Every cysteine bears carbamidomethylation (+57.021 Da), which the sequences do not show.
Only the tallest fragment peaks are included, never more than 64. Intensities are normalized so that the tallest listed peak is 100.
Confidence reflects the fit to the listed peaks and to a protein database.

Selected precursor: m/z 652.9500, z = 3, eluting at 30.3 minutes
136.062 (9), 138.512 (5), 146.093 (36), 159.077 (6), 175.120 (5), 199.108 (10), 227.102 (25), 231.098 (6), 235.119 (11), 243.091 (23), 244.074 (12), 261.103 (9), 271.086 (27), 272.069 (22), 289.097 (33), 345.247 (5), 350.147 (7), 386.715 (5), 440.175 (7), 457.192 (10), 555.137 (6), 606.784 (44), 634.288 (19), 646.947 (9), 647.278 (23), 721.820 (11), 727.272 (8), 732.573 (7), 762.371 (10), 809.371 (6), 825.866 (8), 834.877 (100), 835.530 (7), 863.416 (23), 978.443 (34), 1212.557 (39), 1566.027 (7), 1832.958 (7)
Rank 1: QCPETEPHDTKEENSR
Conf.: 0.99
Modified residues: only the fixed ones
Theoretical neutral mass: 1955.8279 Da
Organism: Homo sapiens
Neutral mass: 1955.828 Da
Order not fixed by the main ion series: Q1-C2, P3-E4, T5-E6, P7-H8, E12-S15
Fragment annotation: {"834.877": "y14^2", "606.784": "y10^2", "1212.557": "y10", "978.443": "y8", "289.097": "b2", "271.086": "b2-H2O", "227.102": "int(PE)", "647.278": "prec-NH3^3", "863.416": "y7", "272.069": "b2-NH3", "634.288": "y5", "235.119": "int(PH)", "721.820": "y12^2", "457.192": "int(PETE)", "199.108": "int(PE-CO)", "762.371": "y6", "261.103": "a2", "646.947": "prec-H2O^3", "727.272": "b6-H2O", "825.866": "y14-H2O^2", "350.147": "int(PHD)", "231.098": "int(ET)", "175.120": "y1"}

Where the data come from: Derived from Homo sapiens. Protein digestion was performed with trypsin. Dissociation method: HCD.